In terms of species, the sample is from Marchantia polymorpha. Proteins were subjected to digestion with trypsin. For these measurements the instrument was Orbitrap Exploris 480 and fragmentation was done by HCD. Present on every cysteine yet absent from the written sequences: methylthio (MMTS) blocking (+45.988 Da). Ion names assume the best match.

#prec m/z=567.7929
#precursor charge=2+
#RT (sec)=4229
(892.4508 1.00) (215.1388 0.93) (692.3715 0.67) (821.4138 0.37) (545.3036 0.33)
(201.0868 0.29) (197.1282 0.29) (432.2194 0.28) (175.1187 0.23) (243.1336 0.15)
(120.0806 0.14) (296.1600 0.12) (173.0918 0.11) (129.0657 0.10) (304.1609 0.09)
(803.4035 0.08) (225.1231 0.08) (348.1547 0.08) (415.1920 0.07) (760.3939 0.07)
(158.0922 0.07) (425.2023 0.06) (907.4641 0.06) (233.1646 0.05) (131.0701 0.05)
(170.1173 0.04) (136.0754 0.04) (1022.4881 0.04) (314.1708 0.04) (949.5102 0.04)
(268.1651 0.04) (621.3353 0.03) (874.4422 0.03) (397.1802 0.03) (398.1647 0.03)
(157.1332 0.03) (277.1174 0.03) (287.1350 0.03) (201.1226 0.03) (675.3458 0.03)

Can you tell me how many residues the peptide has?
9 amino acid residues.

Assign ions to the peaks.
175.1187 is y1 | 304.1609 is y2 | 432.2194 is y3 | 545.3036 is y4 | 692.3715 is y5 | 821.4138 is y6 | 892.4508 is y7 | 243.1336 is b2 | 314.1708 is b3 | 158.0922 is y1-NH3 | 287.1350 is y2-NH3 | 415.1920 is y3-NH3 | 675.3458 is y5-NH3 | 803.4035 is y6-H2O | 874.4422 is y7-H2O | 225.1231 is b2-H2O | 296.1600 is b3-H2O | 425.2023 is b4-H2O | 215.1388 is a2 | 173.0918 is AE-CO internal | 201.0868 is AE internal | 277.1174 is EF internal | 348.1547 is AEF internal | 120.0806 is Imm-F

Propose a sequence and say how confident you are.
EIAEFIQER
Posterior probability: 99%

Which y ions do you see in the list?
y1, y2, y3, y4, y5, y6 and y7.

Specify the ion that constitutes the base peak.
The peak at m/z 892.4508 is the ion y7, which here means the last 7 residues (AEFIQER), charge 1+.

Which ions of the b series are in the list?
b2 and b3.

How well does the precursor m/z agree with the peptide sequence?
The m/z should be 567.7931 in theory, so the error is -0.4 ppm.